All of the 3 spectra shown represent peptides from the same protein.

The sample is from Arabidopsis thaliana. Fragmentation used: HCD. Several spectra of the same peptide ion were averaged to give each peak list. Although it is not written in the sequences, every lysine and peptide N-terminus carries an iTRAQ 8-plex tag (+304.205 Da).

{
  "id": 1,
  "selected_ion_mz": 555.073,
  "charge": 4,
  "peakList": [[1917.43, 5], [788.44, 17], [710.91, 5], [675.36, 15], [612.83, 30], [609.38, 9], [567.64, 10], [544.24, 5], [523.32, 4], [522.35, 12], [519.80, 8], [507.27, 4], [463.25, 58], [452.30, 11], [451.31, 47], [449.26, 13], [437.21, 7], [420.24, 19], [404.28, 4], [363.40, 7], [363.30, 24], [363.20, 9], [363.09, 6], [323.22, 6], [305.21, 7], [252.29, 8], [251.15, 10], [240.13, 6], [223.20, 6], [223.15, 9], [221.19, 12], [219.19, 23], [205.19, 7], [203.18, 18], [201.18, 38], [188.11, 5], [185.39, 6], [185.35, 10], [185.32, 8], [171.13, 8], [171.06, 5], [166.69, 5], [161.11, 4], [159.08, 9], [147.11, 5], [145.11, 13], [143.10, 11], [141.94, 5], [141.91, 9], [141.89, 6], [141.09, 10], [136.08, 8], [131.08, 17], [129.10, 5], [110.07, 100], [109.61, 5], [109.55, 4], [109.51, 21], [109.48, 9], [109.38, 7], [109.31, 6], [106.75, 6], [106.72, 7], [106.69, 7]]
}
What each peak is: 451.31 (y1), 522.35 (y2), 609.38 (y3), 420.24 (b1), 507.27 (b2), 675.36 (b4), 788.44 (b5), 463.25 (b6^2), 519.80 (b7^2), 612.83 (b9^2), 131.08 (AS-CO internal), 159.08 (AS internal), 223.15 (LH-CO internal), 251.15 (LH internal), 437.21 (HIAD internal), 110.07 (H immonium), 305.21 (whole tag)
Suggested sequence: DSPALHIADLTVASAK
Estimated probability: 99%
Also possible: none in contention

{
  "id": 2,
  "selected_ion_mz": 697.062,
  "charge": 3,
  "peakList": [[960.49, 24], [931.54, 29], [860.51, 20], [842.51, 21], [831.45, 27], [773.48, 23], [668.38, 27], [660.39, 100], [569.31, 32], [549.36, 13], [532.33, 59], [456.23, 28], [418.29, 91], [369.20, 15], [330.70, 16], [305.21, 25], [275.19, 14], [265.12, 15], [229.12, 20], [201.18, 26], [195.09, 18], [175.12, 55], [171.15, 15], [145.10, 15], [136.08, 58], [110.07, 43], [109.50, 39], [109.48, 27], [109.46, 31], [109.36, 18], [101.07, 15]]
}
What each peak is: 175.12 (y1), 369.20 (y3), 456.23 (y4), 569.31 (y5), 668.38 (y6), 831.45 (y7), 960.49 (y8), 418.29 (b1), 532.33 (b2), 660.39 (b3), 773.48 (b4), 860.51 (b5), 931.54 (b6), 842.51 (b5-H2O), 195.09 (GH internal), 229.12 (VE internal), 101.07 (Q immonium), 110.07 (H immonium), 136.08 (Y immonium), 305.21 (whole tag)
Suggested sequence: INQISAVVEYVLSGHR
Estimated probability: 99%
Also possible: none in contention

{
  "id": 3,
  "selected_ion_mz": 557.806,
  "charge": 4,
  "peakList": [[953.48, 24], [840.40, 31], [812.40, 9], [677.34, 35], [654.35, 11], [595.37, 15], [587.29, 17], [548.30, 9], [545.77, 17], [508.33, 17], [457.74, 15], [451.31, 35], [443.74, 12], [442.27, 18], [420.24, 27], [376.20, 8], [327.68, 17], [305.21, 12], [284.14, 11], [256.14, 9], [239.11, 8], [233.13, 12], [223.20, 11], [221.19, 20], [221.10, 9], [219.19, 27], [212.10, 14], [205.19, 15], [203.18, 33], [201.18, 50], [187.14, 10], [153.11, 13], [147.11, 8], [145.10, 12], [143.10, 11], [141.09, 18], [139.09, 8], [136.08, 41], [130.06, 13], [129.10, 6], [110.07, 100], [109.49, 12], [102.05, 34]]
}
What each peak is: 451.31 (y1), 508.33 (y2), 595.37 (y3), 420.24 (b1), 548.30 (b3), 677.34 (b4), 840.40 (b5), 953.48 (b6), 545.77 (b7^2), 587.29 (b8-H2O^2), 812.40 (a5), 221.10 (HT-H2O internal), 239.11 (HT internal), 102.05 (E immonium), 110.07 (H immonium), 136.08 (Y immonium), 305.21 (whole tag)
Suggested sequence: DAGEYLHTVTLESGK
Estimated probability: 99%
Also possible: none in contention

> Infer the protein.
Ribonuclease TUDOR 2 (TSN2, Q9FLT0).

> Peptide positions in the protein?
DSPALHIADLTVASAK (554-569), INQISAVVEYVLSGHR (581-596), DAGEYLHTVTLESGK (867-881).

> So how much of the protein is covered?
In residues: 47 of 985, or 5%.